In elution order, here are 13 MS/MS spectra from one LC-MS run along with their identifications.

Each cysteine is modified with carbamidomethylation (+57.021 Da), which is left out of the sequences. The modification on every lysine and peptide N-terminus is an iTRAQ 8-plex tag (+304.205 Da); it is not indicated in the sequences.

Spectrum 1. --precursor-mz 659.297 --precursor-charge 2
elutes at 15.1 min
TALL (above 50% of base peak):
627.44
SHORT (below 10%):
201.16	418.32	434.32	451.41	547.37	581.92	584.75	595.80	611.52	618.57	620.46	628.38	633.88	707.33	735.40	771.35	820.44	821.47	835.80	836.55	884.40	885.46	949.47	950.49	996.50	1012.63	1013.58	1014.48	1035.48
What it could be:
- ELCECM(ox)R: 0.90
Explained peaks:
mz,ion
434.32,b1
884.40,y6
836.55,b4
547.37,b2
707.33,b3
996.50,b5
885.46,y6 13C

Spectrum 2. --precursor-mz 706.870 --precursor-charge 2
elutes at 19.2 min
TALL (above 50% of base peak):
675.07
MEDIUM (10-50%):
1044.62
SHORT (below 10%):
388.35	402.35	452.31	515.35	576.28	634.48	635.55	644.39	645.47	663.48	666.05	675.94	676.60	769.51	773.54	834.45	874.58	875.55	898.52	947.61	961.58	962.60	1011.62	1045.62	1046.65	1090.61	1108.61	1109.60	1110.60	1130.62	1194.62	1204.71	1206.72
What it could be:
- M(ox)STEEIVQR: 0.90
Explained peaks:
mz,ion
961.58,y8
515.35,y4
962.60,y8 13C
644.39,y5
874.58,y7
452.31,b1
898.52,b5
645.47,y5 13C
1011.62,b6
402.35,y3
875.55,y7 13C

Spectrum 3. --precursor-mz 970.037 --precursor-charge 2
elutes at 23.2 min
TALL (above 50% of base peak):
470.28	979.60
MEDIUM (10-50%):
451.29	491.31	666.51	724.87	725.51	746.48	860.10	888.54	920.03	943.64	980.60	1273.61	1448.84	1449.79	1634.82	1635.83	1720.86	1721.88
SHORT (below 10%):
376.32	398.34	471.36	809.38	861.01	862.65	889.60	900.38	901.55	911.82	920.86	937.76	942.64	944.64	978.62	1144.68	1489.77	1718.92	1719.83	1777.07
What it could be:
- ADVRVDPSESQK: 0.99
Explained peaks:
mz,ion
979.60,y6
491.31,b2
1448.84,y10
980.60,y6 13C
724.87,y10++
1449.79,y10 13C
943.64,b6-NH3
666.51,y3
451.29,y1
1273.61,b9
746.48,b4
942.64,b6-H2O
1144.68,b8
944.64,b6-NH3 13C
376.32,b1

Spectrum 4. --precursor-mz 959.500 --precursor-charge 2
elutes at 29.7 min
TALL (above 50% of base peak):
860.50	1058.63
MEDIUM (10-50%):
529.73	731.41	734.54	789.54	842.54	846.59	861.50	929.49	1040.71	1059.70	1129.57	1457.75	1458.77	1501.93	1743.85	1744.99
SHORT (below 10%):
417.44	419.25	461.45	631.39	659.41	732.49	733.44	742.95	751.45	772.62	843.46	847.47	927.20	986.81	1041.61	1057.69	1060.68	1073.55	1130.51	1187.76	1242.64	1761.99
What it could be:
- RGSALGPDEAGGELER: 0.99
Explained peaks:
mz,ion
1058.63,b8
860.50,y8
1059.70,b8 13C
861.50,y8 13C
731.41,y7
842.54,y8-H2O
1743.85,b15
1744.99,b15 13C
1129.57,y11
789.54,b5
1457.75,y15
1040.71,b8-H2O
846.59,b6
1501.93,b13
417.44,y3
1130.51,y11 13C
461.45,b1
1187.76,b9
751.45,b13++
847.47,b6 13C
659.41,b4-NH3
772.62,b5-NH3
732.49,y7 13C
1242.64,y12

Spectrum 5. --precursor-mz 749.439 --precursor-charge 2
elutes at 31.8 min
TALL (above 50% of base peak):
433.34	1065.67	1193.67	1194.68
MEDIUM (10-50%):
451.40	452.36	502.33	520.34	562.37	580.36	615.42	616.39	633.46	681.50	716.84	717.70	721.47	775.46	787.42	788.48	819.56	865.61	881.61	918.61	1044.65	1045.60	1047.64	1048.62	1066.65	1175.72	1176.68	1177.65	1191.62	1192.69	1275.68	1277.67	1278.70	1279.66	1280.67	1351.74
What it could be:
- QSLDAVEK: 0.99
Explained peaks:
mz,ion
433.34,b1
1065.67,y7
451.40,y1
1047.64,b7
918.61,b6
819.56,b5
615.42,b3-H2O
580.36,y2
865.61,y5
1066.65,y7 13C
520.34,b2
633.46,b3
562.37,y2-H2O
502.33,b2-H2O

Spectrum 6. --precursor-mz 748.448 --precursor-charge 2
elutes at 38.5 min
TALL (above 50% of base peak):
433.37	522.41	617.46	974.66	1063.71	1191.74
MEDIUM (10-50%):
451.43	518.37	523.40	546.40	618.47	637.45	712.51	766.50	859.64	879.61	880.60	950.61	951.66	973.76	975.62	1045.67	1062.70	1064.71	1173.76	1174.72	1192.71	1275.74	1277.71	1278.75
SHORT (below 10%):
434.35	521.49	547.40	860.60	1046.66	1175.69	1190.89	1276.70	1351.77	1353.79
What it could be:
- QLALEDAK: 0.99
Explained peaks:
mz,ion
522.41,y2
974.66,b6
433.37,b1
617.46,b3
1063.71,y7
950.61,y6
975.62,b6 13C
546.40,b2
879.61,y5
859.64,b5
1064.71,y7 13C
637.45,y3
1045.67,b7
766.50,y4
523.40,y2 13C
451.43,y1
951.66,y6 13C
618.47,b3 13C
880.60,y5 13C
518.37,a2
712.51,b4-H2O
547.40,b2 13C
860.60,b5 13C

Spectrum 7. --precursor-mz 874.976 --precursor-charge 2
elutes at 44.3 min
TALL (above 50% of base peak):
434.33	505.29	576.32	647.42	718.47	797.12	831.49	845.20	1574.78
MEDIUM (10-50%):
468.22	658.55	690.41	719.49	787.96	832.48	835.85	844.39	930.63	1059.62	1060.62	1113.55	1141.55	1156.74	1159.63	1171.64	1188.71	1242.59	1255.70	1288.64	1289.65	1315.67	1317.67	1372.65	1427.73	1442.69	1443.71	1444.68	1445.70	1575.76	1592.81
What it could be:
- EAAAALVEEETRR: 0.99
Explained peaks:
mz,ion
1574.78,b12
434.33,b1
831.49,b6
718.47,b5
647.42,b4
576.32,b3
505.29,b2
1059.62,b8
930.63,b7
1575.76,b12 13C
658.55,y12++
787.96,b12++
690.41,y5
1188.71,b9
832.48,b6 13C
1317.67,b10
719.49,b5 13C
1315.67,y12
1060.62,b8 13C

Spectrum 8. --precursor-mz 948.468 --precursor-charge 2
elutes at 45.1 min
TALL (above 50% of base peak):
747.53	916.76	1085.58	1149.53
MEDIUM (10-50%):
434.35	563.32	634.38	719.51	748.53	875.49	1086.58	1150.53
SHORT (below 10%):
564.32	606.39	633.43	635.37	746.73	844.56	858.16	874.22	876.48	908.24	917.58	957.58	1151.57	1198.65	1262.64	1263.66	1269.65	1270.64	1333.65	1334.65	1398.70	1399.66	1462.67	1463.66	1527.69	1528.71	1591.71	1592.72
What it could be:
- EEAIPLPCM(ox)CVTR: 0.99
Explained peaks:
mz,ion
1149.53,y9
747.53,b4
634.38,b3
1150.53,y9 13C
563.32,b2
748.53,b4 13C
719.51,a4
434.35,b1
635.37,b3 13C
957.58,b6
1262.64,y10
1462.67,y12
1333.65,y11
1463.66,y12 13C
844.56,b5
606.39,a3
1334.65,y11 13C
564.32,b2 13C
1263.66,y10 13C

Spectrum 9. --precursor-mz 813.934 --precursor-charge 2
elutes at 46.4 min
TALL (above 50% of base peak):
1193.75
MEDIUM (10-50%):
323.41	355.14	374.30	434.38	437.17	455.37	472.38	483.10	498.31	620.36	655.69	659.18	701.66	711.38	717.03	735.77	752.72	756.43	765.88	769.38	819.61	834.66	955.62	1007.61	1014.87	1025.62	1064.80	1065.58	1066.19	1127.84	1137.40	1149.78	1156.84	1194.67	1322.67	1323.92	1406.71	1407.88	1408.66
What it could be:
- EEGSTFSLPTVR: 0.99
Explained peaks:
mz,ion
1193.75,y11
434.38,b1
1194.67,y11 13C
1064.80,y10
455.37,y4-NH3
955.62,b6
472.38,y4
620.36,b3
1007.61,y9
819.61,y7

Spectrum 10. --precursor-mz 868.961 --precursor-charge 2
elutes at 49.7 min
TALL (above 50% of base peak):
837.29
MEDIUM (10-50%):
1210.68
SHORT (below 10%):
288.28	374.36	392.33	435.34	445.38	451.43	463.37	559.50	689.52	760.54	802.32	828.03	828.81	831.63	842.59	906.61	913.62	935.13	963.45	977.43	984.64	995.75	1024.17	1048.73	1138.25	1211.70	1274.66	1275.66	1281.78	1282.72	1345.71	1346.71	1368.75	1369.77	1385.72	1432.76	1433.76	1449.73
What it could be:
- SAPEAASM(ox)LAAELR: 0.90
Explained peaks:
mz,ion
1274.66,y12
1432.76,b12-NH3
463.37,b2
1275.66,y12 13C
1433.76,b12-NH3 13C
392.33,b1
445.38,b2-H2O
1345.71,y13
1048.73,y10
831.63,b6
1346.71,y13 13C
288.28,y2
559.50,y5

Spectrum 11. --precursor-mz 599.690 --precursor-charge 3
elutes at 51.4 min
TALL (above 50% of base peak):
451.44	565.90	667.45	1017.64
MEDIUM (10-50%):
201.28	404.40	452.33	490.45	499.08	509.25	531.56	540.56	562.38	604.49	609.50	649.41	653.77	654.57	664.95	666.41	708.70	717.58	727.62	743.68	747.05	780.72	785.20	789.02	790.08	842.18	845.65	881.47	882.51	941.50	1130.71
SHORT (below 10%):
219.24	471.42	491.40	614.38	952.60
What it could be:
- VSLLQGDLSEK: 0.99
Explained peaks:
mz,ion
667.45,y3
451.44,y1
565.90,b8++
1017.64,b7
404.40,b1
653.77,y9++
562.38,y2-H2O
717.58,b4
845.65,b5
452.33,y1 13C
609.50,b9++
509.25,b7++
604.49,b3
664.95,b10-H2O++
1130.71,b8
649.41,y3-H2O
952.60,y6

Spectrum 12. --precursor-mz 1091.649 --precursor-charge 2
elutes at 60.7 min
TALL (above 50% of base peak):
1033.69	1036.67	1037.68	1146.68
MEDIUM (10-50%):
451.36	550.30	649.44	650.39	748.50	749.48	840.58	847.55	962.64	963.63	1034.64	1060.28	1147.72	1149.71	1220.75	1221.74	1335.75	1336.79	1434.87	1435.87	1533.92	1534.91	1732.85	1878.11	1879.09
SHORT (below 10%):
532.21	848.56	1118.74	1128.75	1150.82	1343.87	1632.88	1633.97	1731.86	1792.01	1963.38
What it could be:
- SSAVVVDAIPVFLEK: 0.99
Explained peaks:
mz,ion
1036.67,y6
1146.68,b9
1037.68,y6 13C
1033.69,b8
962.64,b7
1147.72,b9 13C
649.44,b4
748.50,b5
1220.75,y8
847.55,b6
1221.74,y8 13C
963.63,b7 13C
1434.87,y10
1034.64,b8 13C
1335.75,y9
1533.92,y11
1149.71,y7
1336.79,y9 13C
1435.87,y10 13C
451.36,y1
550.30,b3
1534.91,y11 13C
749.48,b5 13C
650.39,b4 13C
840.58,y4
1732.85,b14 13C
848.56,b6 13C
532.21,b3-H2O
1150.82,y7 13C
1731.86,b14
1633.97,y12 13C
1632.88,y12
1128.75,b9-H2O
1118.74,a9

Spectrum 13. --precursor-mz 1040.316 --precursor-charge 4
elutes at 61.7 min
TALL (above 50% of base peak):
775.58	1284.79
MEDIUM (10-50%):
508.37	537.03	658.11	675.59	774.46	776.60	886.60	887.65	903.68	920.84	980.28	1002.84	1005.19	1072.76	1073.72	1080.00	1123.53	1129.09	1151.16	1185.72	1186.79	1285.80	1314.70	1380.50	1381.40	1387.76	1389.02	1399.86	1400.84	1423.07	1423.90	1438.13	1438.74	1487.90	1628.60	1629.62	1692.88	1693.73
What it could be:
- QLEVINAIVDPSM(ox)NLDLLM(ox)GNRAPAGSVQPGLGK: 0.90
Explained peaks:
mz,ion
775.58,y5
1284.79,b9
1423.07,b23++
1399.86,b10
1285.80,b9 13C
776.60,y5 13C
903.68,y6
1400.84,b10 13C
1072.76,b7
1438.13,y25++
920.84,y24+++
1692.88,y30++ or b29++
886.60,y6-NH3
1185.72,b8
1380.50,y24++
1129.09,y30+++
774.46,b4
1314.70,y11
1002.84,y7
508.37,y2
1186.79,b8 13C
658.11,y11++
1073.72,b7 13C
675.59,b3
1628.60,b28++

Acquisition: Sample species: Rattus rattus. Experimental condition: material: INS-1E insulinoma cells; strain: INS-1E. Protein digestion was performed with trypsin. How were the spectra acquired? On LTQ Orbitrap Velos, using CID. The fragment scans are low resolution (about ±0.5 m/z).